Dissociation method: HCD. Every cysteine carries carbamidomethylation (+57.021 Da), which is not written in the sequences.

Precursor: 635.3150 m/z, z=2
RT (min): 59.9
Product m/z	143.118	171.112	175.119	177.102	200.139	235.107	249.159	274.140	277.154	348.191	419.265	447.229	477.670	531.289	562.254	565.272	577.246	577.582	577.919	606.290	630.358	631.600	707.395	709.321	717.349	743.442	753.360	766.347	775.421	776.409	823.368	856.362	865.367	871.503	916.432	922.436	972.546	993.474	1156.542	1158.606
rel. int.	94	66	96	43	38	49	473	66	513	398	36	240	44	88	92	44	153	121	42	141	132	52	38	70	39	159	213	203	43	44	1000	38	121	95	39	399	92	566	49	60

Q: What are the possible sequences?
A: LYAVGGFDGTNR
Confidence: confident

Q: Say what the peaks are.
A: int(AV-CO) 143.118, int(AV) 171.112, y1 175.119, int(YA) 235.107, a2 249.159, b2 277.154, b3 348.191, y4 447.229, y5 562.254, y6 709.321, y7 766.347, y8 823.368, y9 922.436, y10 993.474, y11 1156.542

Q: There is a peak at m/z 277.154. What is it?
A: At m/z 277.154 the ion is b2, which denotes the first 2 residues (LY), charge 1+.